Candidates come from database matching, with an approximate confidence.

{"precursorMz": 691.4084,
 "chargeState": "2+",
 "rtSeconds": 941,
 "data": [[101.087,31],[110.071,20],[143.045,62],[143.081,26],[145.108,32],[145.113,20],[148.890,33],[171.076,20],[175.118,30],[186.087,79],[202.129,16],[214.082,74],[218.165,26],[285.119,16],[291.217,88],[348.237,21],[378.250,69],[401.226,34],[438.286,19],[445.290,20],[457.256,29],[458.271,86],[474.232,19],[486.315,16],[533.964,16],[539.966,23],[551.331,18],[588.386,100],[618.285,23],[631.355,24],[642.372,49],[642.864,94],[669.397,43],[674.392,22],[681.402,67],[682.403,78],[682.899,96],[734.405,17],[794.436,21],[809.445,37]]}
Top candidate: [iTRAQ4plex]-TQTYRPLSK[iTRAQ4plex]
ID confidence: 0.90
Mods: an iTRAQ 4-plex tag on the N-terminus and an iTRAQ 4-plex tag on K9; Elemental formula: C56[13C]6H104N16[15N]2O17; Monoisotopic mass: 1380.7969 Da; Precursor error: +3.9 ppm; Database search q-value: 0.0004; Neutral mass: 1380.802 Da; Order not shown by the fragments: T1-R5, P6-L7
Marked peaks:
y1: 291.22
y2: 378.25
y4: 588.39
b5: 794.44
b3-H2O: 457.26
a1: 218.17
parent-H2O 2+: 682.40
parent-NH3 2+: 682.90
tag ion: 145.11

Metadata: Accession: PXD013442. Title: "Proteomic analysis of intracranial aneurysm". The sample originates from Homo sapiens. The sample: material: brain vessel tissue; groups in itraq mix: control and three intracranial aneurysm subgroups (pooled). Protease for the digest: trypsin. MS2 spectra: HCD, acquired on LTQ Orbitrap.